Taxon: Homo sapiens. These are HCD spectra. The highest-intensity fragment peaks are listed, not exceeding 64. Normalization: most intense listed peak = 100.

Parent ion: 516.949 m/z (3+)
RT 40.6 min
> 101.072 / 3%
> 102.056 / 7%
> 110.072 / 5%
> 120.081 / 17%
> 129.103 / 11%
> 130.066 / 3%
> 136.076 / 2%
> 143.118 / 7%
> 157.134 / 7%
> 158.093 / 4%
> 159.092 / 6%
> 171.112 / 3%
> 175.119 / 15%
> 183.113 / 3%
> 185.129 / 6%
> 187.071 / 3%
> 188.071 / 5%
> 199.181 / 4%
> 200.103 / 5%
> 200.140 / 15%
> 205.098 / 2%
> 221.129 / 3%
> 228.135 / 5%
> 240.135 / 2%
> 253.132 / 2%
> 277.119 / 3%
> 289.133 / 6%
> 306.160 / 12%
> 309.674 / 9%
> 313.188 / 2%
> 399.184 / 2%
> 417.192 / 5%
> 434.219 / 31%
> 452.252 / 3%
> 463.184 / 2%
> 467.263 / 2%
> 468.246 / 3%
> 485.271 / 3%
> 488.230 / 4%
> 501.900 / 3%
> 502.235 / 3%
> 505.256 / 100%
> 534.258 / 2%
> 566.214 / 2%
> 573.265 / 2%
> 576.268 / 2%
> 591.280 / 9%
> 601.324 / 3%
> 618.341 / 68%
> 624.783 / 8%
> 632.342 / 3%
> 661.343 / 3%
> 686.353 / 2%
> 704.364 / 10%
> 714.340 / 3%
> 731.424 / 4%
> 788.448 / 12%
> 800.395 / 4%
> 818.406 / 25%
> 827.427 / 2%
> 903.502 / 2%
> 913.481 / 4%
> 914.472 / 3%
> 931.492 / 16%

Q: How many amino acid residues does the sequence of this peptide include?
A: Number of residues: 13.

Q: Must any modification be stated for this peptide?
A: Negative.

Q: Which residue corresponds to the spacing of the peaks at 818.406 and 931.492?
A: The distance between the peaks is 113.086, which fits the residue mass of leucine or isoleucine (L/I), 113.084.

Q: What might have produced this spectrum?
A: NLKEFEGLLAQMR
How sure: 99%

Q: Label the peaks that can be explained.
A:
  101.072 Q immonium
  102.056 E immonium
  120.081 F immonium
  143.118 GL-28 internal
  157.134 LA-28 internal
  158.093 y1-17
  171.112 GL internal
  175.119 y1
  185.129 LA internal
  187.071 EG internal
  200.103 AQ internal
  200.140 a2
  228.135 b2
  253.132 y4^2
  277.119 EF internal
  289.133 y2-17
  306.160 y2
  309.674 y5^2
  313.188 LAQ internal
  417.192 y3-17
  434.219 y3
  463.184 EFEG internal
  467.263 b4-18
  468.246 b4-17
  485.271 b4
  488.230 y4-17
  505.256 y4
  534.258 KEFE internal
  618.341 y5
  632.342 b5
  731.424 y6
  788.448 y7
  800.395 b7-18
  818.406 b7
  903.502 a8
  913.481 b8-18
  914.472 b8-17
  931.492 b8